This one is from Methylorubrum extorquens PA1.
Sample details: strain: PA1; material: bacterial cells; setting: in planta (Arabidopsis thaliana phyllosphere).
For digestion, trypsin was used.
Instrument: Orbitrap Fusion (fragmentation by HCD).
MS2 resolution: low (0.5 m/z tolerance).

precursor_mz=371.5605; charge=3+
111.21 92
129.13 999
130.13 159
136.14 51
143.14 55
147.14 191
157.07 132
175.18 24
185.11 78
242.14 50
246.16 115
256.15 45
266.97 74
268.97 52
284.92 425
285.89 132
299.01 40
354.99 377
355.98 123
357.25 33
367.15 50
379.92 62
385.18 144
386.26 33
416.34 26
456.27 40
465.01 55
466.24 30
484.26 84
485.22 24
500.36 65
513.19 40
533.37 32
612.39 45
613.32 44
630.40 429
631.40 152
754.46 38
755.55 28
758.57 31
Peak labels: 129.13 y_1-H2O, 630.40 y_6, 147.14 y_1, 631.40 y_6 M+1, 157.07 a_2, 246.16 y_2, 484.26 b_10++, 185.11 b_2, 500.36 y_10++, 379.92 y_7++, 465.01 y_9++, 357.25 y_3-H2O, 533.37 y_5, 758.57 y_7
First choice: IAGLKPGTEVK
Confidence: 99%
PTMs: none; Calculated monoisotopic mass: 1111.6601 Da; Precursor error: -0.4 ppm; Matched intensity: 52%; Cleavages seen: 7 of 10; Observed mass: 1111.660 Da